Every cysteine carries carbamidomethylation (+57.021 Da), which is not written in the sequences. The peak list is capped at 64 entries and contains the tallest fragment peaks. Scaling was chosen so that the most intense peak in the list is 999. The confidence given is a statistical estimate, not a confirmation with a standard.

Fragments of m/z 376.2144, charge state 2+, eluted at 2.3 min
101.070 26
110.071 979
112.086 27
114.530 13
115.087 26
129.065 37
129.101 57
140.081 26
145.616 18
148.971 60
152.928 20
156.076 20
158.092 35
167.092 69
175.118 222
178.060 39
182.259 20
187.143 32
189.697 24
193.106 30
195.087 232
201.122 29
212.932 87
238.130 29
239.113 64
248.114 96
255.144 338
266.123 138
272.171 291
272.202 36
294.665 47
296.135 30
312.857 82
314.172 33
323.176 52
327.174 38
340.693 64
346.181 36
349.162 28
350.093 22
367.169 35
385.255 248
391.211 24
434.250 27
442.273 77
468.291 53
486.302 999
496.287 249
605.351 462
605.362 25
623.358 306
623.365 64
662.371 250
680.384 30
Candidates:
* AGHTLPR - toss-up, 50%
* AGHTIPR - toss-up, 50%
Matched peaks for the first candidate: 101.070 = a2; 110.071 = immonium H; 112.086 = immonium R-NH3; 129.065 = b2; 158.092 = y1-NH3; 167.092 = internal GH-CO; 175.118 = y1; 195.087 = internal GH; 238.130 = a3; 239.113 = internal HT; 248.114 = b3-H2O; 255.144 = y2-NH3; 266.123 = b3; 272.171 = y2; 296.135 = internal GHT; 340.693 = y6++; 349.162 = b4-H2O; 367.169 = b4; 385.255 = y3; 468.291 = y4-H2O; 486.302 = y4; 605.351 = y5-H2O; 623.365 = y5; 662.371 = y6-H2O; 680.384 = y6

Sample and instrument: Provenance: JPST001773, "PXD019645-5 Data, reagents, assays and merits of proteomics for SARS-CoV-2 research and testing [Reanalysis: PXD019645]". The peptides come from proteins digested with trypsin. The instrument was Orbitrap Fusion Lumos.